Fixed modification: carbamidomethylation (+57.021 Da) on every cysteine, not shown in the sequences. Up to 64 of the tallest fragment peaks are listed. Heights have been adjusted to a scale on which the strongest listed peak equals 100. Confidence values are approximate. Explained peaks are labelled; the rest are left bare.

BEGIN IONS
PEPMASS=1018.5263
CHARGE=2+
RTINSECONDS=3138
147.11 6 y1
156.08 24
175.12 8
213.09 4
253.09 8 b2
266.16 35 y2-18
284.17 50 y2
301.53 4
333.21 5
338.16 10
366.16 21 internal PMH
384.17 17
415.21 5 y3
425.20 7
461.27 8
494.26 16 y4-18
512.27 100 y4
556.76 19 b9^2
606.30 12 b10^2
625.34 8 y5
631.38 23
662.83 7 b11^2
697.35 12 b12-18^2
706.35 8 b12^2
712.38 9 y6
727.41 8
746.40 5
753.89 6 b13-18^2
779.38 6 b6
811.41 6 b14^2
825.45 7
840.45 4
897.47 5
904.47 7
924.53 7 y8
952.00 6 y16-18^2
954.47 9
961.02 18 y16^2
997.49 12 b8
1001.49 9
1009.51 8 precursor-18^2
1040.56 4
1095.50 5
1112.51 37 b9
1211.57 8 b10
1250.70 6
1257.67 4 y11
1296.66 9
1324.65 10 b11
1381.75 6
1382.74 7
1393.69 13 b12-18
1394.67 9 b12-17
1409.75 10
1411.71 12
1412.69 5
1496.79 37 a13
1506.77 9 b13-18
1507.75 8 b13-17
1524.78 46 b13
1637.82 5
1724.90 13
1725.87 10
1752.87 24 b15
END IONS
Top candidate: DHLRQEFADVLSLPMHK
Probability: 0.99
Not ruled out: none in contention
Modifications: none; Chemical formula: C90H142N26O26S; Error: +3.5 ppm; Matched intensity: 70%; Cleavages seen: 12 of 16; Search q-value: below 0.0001; Measured neutral mass: 2035.038 Da

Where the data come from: The sample was obtained from Streptomyces peucetius subsp. caesius. The sample was digested using trypsin. Run on Q Exactive HF, fragmented with HCD.